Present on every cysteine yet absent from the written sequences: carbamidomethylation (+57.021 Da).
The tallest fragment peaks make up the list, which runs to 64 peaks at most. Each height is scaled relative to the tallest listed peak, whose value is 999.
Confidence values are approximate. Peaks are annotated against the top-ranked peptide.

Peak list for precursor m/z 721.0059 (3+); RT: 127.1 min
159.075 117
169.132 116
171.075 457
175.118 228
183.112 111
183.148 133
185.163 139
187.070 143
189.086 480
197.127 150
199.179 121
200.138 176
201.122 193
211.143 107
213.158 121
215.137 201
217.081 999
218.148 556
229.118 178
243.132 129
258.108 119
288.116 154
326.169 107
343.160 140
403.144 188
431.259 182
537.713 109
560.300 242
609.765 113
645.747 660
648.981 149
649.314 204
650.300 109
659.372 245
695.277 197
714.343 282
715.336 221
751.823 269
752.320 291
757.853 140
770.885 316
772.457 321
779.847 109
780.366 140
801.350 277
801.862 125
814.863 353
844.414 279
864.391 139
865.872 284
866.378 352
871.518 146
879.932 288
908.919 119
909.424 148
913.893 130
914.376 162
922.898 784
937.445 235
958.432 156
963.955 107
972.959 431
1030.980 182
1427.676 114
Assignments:
159.075: DA-CO internal
185.163: VL-CO internal
187.070: DA internal
189.086: a2
200.138: y2-H2O
201.122: y2-NH3
213.158: VL internal
217.081: b2
218.148: y2
229.118: VE internal
258.108: ADA internal
288.116: b3
343.160: VEN internal
403.144: b4
431.259: y4
560.300: y5
648.981: y18+++
649.314: y18+++ isotope
659.372: y6
714.343: y13++
715.336: parent-NH3+++
770.885: y14++
772.457: y7
844.414: y15++
871.518: y8
879.932: y16++
937.445: y17++
963.955: y18-H2O++
972.959: y18++
1427.676: y13
Top hit: TDADAFLGAFQDVLVENVAK with a calcium ion in place of two protons (+37.947 Da); the site is not settled
Match confidence: 90%

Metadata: Protein digestion was performed with trypsin. Mass spectrometer: Q Exactive Plus. Fragmentation method: HCD.